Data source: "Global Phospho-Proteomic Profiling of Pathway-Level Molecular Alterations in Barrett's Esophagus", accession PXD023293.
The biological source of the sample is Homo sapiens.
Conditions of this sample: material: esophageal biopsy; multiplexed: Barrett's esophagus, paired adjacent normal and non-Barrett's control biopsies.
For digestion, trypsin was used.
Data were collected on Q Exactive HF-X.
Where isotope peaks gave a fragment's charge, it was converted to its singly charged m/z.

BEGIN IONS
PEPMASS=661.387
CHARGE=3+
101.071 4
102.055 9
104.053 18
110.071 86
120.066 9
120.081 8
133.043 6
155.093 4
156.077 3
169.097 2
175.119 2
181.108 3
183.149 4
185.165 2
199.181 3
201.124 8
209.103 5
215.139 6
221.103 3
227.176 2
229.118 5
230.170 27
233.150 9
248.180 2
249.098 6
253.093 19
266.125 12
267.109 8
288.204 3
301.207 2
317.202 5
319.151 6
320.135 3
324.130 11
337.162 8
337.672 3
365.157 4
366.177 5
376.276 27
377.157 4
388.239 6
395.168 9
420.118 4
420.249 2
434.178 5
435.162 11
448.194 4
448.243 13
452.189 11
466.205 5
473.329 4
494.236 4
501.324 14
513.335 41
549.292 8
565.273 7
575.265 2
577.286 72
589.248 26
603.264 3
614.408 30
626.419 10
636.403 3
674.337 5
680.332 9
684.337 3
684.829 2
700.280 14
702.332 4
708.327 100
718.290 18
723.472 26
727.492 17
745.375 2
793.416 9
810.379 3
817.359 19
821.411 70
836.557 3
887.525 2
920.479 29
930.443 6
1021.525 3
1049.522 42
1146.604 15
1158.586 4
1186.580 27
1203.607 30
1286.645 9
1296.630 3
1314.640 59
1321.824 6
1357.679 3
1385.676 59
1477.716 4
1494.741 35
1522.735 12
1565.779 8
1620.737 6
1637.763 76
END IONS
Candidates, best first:
1. (tmt)-ASLLLC(cam)GSDLPLHK(tmt) [99%]
Modifications: a TMT 6/10/11-plex tag on the N-terminus, carbamidomethylation on C6 and a TMT 6/10/11-plex tag on K14
Molecular formula: C83[13C]8H154N20[15N]2O24S
Monoisotopic mass: 1981.1436 Da
Backbone bonds with an ion: 11 of 13
Protein match: Nesprin-2 (SYNE2, Q8WXH0)
Location: 1230-1243
Taxon: Homo sapiens
Observed mass: 1981.139 Da
Ions assigned: 110.07 -> immonium H | 133.04 -> immonium C(cam) | 230.17 -> tag ion | 301.21 -> b1+ | 376.28 -> y1+ | 388.24 -> b2+ | 420.12 -> internal C(cam)GSD | 473.33 -> a3+ | 501.32 -> b3+ | 513.34 -> y2+ | 614.41 -> b4+ | 626.42 -> y3+ | 723.47 -> y4+ | 727.49 -> b5+ | 836.56 -> y5+ | 887.53 -> b6+ | 1146.60 -> b9+